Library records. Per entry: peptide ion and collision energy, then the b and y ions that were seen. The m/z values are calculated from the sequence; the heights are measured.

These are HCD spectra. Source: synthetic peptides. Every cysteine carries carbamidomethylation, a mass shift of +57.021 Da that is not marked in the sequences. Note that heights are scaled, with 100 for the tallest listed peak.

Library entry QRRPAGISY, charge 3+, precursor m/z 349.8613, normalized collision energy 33
182.081 76 y1
221.138 6 b3^2
269.113 15 y2
285.167 2 b2
305.183 5 b5^2
333.693 100 b6^2
390.235 31 b7^2
433.751 30 b8^2
441.268 3 b3
609.358 1 b5
666.379 9 b6
779.464 2 b7

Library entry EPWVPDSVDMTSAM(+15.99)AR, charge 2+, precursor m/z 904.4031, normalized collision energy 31
175.119 4 y1
413.182 26 b3
464.229 4 y4
512.250 19 b4
648.782 15 y12^2
652.308 4 y6
698.316 4 y13^2
783.349 17 y7
898.376 16 y8
1084.476 14 y10
1199.503 4 y11
1296.556 100 y12
1395.624 4 y13

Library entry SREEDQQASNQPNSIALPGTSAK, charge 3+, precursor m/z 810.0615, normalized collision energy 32
147.113 2 y1
218.150 2 y2
244.140 2 b2
280.656 2 y6^2
305.182 5 y3
373.159 4 b6^2
406.230 3 y4
437.188 7 b7^2
463.251 3 y5
472.707 8 b8^2
502.226 5 b4
516.223 3 b9^2
560.304 100 y6
573.245 4 b10^2
578.322 12 y12^2
617.253 19 b5
637.274 18 b11^2
673.388 19 y7
685.800 1 b12^2
742.822 1 b13^2
744.425 38 y8
745.311 13 b6
786.338 3 b14^2
857.509 9 y9
873.370 19 b7
878.398 1 b16^2
934.940 1 b17^2
1031.439 12 b9
1058.584 6 y11
1145.482 14 b10
1155.637 34 y12
1273.540 26 b11
1283.695 1 y13
1484.636 1 b13
1571.668 1 b14
1868.873 1 b17

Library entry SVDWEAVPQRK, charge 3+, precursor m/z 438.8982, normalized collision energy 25
147.113 1 y1
187.108 19 b2
264.666 7 y4^2
302.135 3 b3
303.214 1 y2
314.200 1 y5^2
349.719 2 y6^2
414.240 7 y7^2
431.272 1 y3
488.214 1 b4
507.280 17 y8^2
528.325 60 y4
564.793 100 y9^2
614.328 5 y10^2
617.257 1 b5
627.394 9 y5
688.294 2 b6
698.431 14 y6
827.473 10 y7

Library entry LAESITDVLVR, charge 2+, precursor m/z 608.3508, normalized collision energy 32
175.119 35 y1
185.128 72 b2
274.187 9 y2
314.171 16 b3
387.271 15 y3
401.203 11 b4
486.340 27 y4
601.367 22 y5
702.414 100 y6
815.499 33 y7
902.531 75 y8
1031.573 64 y9
1102.610 37 y10

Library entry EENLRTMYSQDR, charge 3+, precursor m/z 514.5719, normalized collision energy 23
175.119 6 y1
253.122 11 y4^2
259.092 6 b2
290.146 6 y2
334.654 21 y5^2
373.135 1 b3
400.174 2 y6^2
418.204 17 y3
450.698 3 y7^2
505.237 85 y4
528.748 64 y8^2
585.290 20 y9^2
642.312 72 y10^2
642.321 72 b5
668.300 100 y5
706.833 10 y11^2
743.368 3 b6
799.340 10 y6
874.409 4 b7
900.388 8 y7

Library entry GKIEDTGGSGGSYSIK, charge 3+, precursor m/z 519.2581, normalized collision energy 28
147.113 14 y1
186.124 23 b2
255.650 1 y4^2
260.197 8 y2
299.166 5 y5^2
299.208 7 b3
322.666 4 b6^2
327.676 3 y6^2
347.229 15 y3
351.177 5 b7^2
356.187 5 y7^2
379.688 4 b8^2
399.703 19 y8^2
423.204 5 b9^2
428.250 10 b4
451.714 1 b10^2
507.249 22 y11^2
510.292 20 y4
543.277 17 b5
597.324 26 y5
644.325 9 b6
654.346 58 y6
701.346 13 b7
711.367 100 y7
758.368 30 b8
798.399 20 y8
845.400 9 b9
855.421 17 y9
902.421 1 b10
912.442 8 y10
959.443 1 b11

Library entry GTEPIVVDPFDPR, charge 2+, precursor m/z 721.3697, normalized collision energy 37
159.076 2 b2
175.119 5 y1
272.172 100 y2
288.119 1 b3
385.172 1 b4
387.199 1 y3
498.256 1 b5
577.814 1 y10^2
597.324 1 b6
631.320 20 y5
696.393 1 b7
746.347 3 y6
845.415 4 y7
944.484 4 y8
1057.568 1 y9
1154.620 2 y10

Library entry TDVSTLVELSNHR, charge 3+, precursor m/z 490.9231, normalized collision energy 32
175.119 16 y1
217.082 72 b2
257.130 2 y4^2
312.178 8 y2
313.672 6 y5^2
316.150 8 b3
378.193 6 y6^2
403.182 3 b4
426.221 15 y3
427.728 18 y7^2
484.270 16 y8^2
504.230 1 b5
513.253 56 y4
534.793 13 y9^2
578.309 27 y10^2
617.314 2 b6
626.337 57 y5
627.844 11 y11^2
685.357 4 y12^2
716.383 1 b7
755.379 100 y6
854.448 64 y7
967.532 16 y8
1068.580 5 y9
1155.612 5 y10

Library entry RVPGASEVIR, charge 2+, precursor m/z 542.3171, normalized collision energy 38
175.119 60 y1
256.177 16 b2
284.664 1 b6^2
288.203 3 y2
349.185 3 b7^2
387.271 18 y3
398.719 2 b8^2
410.251 1 b4
414.732 22 y8^2
464.267 1 y9^2
481.288 5 b5
516.314 2 y4
568.320 7 b6
603.346 6 y5
674.383 6 y6
697.363 58 b7
731.405 19 y7
796.431 38 b8
828.457 100 y8
909.515 15 b9
927.526 28 y9

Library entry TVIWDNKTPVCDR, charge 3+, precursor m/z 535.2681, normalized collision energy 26
175.119 19 y1
201.123 57 b2
314.207 7 b3
323.652 8 y5^2
450.177 4 y3
479.753 2 b8^2
495.245 11 y8^2
552.759 26 y9^2
577.814 20 b10^2
615.314 6 b5
645.798 59 y10^2
646.298 68 y5
657.829 6 b11^2
702.340 100 y11^2
747.345 13 y6
751.875 4 y12^2

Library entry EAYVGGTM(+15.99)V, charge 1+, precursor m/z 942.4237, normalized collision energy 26
201.087 5 b2
265.122 34 y2
364.150 31 b3
366.169 31 y3
423.191 20 y4
463.219 11 b4
480.212 100 y5
520.240 7 b5
577.262 8 b6
579.281 68 y6
678.309 21 b7
742.344 33 y7
825.345 14 b8

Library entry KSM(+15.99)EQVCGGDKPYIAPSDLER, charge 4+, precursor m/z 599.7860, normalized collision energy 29
175.119 11 y1
216.134 2 b2
304.162 2 y2
310.639 8 b5^2
358.682 74 y6^2
360.173 4 b6^2
363.170 2 b3
394.201 6 y7^2
417.246 13 y3
492.212 4 b4
532.273 11 y4
532.275 11 y9^2
619.305 35 y5
620.271 24 b5
667.297 2 b12^2
716.357 100 y6
719.339 27 b6
730.873 2 y13^2
748.829 38 b13^2
759.383 18 y14^2
787.394 16 y7
805.371 23 b14^2
839.399 24 y15^2
840.890 11 b15^2
879.370 6 b7
888.933 4 y16^2
936.391 2 b8
1108.440 4 b10
1160.595 10 y10

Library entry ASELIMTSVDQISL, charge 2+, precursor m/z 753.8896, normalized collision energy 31
132.102 28 y1
159.076 13 b2
219.134 100 y2
288.119 47 b3
332.218 8 y3
401.203 89 b4
514.287 42 b5
575.304 4 y5
645.328 18 b6
746.375 13 b7
932.476 4 b9
1047.503 5 b10
1175.561 7 b11